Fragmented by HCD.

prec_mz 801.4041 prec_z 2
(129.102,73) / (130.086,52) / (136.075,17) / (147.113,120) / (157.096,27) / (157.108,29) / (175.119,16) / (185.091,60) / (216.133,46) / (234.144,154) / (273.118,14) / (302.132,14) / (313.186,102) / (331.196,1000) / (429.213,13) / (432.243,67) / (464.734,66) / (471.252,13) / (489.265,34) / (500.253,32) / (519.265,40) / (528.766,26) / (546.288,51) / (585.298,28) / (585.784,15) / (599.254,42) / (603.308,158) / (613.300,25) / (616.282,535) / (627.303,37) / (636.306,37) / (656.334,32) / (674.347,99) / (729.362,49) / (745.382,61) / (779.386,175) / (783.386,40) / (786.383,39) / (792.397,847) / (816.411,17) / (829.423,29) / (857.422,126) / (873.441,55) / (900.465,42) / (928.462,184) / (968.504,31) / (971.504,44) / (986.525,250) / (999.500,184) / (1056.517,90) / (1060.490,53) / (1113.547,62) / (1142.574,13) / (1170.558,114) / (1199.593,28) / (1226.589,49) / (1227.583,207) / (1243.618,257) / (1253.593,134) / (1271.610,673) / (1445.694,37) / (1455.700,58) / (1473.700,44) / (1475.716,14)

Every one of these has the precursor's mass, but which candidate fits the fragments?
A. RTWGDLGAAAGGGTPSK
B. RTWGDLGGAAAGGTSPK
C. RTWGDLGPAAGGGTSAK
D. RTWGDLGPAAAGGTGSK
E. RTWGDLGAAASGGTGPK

A fits best.

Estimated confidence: very high
Peak assignments: [(331.20, "y3"), (792.40, "precursor-H2O(2+)"), (1271.61, "b14"), (616.28, "b5"), (1243.62, "a14"), (986.53, "y12"), (928.46, "b9"), (999.50, "b10"), (603.31, "y7"), (234.14, "y2"), (1253.59, "b14-H2O"), (857.42, "b8"), (147.11, "y1"), (1170.56, "b13"), (313.19, "y3-H2O"), (674.35, "y8"), (1056.52, "b11"), (129.10, "y1-H2O"), (432.24, "y4"), (464.73, "b9(2+)"), (1113.55, "b12"), (745.38, "y9"), (185.09, "internal PS"), (1455.70, "b16"), (873.44, "y11"), (130.09, "y1-NH3"), (546.29, "y6"), (729.36, "b6"), (216.13, "y2-H2O"), (971.50, "a10"), (599.25, "b5-NH3"), (900.47, "a9"), (786.38, "b7"), (636.31, "b14(2+)"), (627.30, "b14-H2O(2+)"), (1445.69, "y16"), (489.27, "y5"), (656.33, "y8-H2O"), (500.25, "b10(2+)"), (968.50, "y12-H2O"), (829.42, "a8"), (585.30, "y7-H2O"), (157.10, "internal PS-CO"), (528.77, "b11(2+)"), (816.41, "y10"), (585.78, "b13(2+)"), (273.12, "internal GGGT"), (471.25, "y5-H2O"), (1142.57, "a13"), (429.21, "b8(2+)")]